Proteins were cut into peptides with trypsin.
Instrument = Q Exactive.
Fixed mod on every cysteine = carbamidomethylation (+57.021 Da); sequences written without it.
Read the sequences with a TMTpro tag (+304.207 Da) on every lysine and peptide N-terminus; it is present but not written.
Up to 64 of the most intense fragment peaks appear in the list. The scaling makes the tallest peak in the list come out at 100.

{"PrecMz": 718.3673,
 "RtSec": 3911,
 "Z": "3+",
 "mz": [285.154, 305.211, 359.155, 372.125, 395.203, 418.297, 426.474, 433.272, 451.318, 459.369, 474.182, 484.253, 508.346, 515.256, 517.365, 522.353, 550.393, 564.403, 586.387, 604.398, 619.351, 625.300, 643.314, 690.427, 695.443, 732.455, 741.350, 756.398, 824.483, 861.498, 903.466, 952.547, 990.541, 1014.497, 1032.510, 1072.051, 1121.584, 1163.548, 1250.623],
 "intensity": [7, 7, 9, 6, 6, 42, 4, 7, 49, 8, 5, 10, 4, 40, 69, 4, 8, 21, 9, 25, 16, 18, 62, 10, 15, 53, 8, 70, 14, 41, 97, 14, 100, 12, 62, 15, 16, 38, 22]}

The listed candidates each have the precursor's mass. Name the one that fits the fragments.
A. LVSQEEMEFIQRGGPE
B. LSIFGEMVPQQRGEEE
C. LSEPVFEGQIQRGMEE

LVSQEEMEFIQRGGPE (A). Looking at matched b and y ions, we get 15 for A, 1 for B and 1 for C.

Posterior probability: 99%
Ion assignments:
305.211	cleaved tag
359.155	y4
418.297	b1
474.182	int. SQEE
515.256	y5
517.365	b2
586.387	b3-H2O
604.398	b3
625.300	y6-H2O
643.314	y6
732.455	b4
756.398	y7
861.498	b5
903.466	y8
990.541	b6
1014.497	y9-H2O
1032.510	y9
1121.584	b7
1163.548	y10
1250.623	b8